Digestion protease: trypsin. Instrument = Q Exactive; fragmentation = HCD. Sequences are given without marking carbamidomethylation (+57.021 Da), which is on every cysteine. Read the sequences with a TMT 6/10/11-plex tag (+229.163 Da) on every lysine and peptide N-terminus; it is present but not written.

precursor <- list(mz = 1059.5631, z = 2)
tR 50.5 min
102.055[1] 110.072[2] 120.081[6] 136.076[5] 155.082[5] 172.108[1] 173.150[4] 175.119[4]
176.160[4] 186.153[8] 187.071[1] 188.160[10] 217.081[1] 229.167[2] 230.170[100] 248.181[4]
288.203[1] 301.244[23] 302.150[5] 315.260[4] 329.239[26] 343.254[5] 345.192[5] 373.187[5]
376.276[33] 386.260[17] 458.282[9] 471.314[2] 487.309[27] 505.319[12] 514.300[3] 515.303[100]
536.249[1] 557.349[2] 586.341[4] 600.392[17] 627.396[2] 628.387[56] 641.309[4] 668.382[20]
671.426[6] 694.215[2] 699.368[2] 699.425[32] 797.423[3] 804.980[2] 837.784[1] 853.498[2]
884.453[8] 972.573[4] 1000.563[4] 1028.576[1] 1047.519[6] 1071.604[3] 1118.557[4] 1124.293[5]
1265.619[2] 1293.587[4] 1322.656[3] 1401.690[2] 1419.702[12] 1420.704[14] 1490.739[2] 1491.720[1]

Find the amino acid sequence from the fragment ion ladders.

The precursor appears at m/z 1059.5631 with charge 2+; its neutral mass is 2117.112 Da.

From the C-terminus, the y series, with water plus one proton (19.018) as its origin:
y1 376.276: +357.258 = K(+229.16)
y2 505.319: +129.043 = E
y3 668.382: +163.063 = Y
y4 797.423: +129.041 = E
y5 884.453: +87.030 = S
y6 1047.519: +163.066 = Y
y7 1118.557: +71.038 = A
y8 1265.619: +147.062 = F
y9 1322.656: +57.037 = G
y10 1419.702: +97.046 = P
y11 1490.739: +71.037 = A
Last y ion to whole peptide (MH+): 627.38 = a stretch of undetermined residues

From a start of one proton (1.007), the b ions read from the N-terminal end:
b1 329.239: +328.232 = V with the terminal +229.16
b2 386.260: +57.021 = G
b3 515.303: +129.043 = E
b4 628.387: +113.084 = L/I
b5 699.425: +71.038 = A
b7 853.498: +154.073 = tentatively G + P, order unknown
b8 1000.563: +147.065 = F
b9 1071.604: +71.041 = A

The peptide assignment is VGEIAPGFAYSEYEK, for which the calculated mass is 2117.109 Da. The mass differences alone cannot distinguish L from I.

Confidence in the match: firm
Peaks accounted for:
- 376.28: y(1)
- 505.32: y(2)
- 668.38: y(3)
- 797.42: y(4)
- 884.45: y(5)
- 1047.52: y(6)
- 1118.56: y(7)
- 1265.62: y(8)
- 1322.66: y(9)
- 1419.70: y(10)
- 1490.74: y(11)
- 329.24: b(1)
- 386.26: b(2)
- 515.30: b(3)
- 628.39: b(4)
- 699.43: b(5)
- 853.50: b(7)
- 1000.56: b(8)
- 1071.60: b(9)
- 1401.69: y(10)-H2O
- 301.24: a(1)
- 487.31: a(3)
- 600.39: a(4)
- 671.43: a(5)
- 972.57: a(8)
- 155.08: internal PG
- 187.07: internal GE
- 217.08: internal SE
- 302.15: internal PGF
- 373.19: internal APGF
- 536.25: internal PGFAY
- 102.06: imm E
- 120.08: imm F
- 136.08: imm Y
- 230.17: intact tag
- 1420.70: y(10) M+1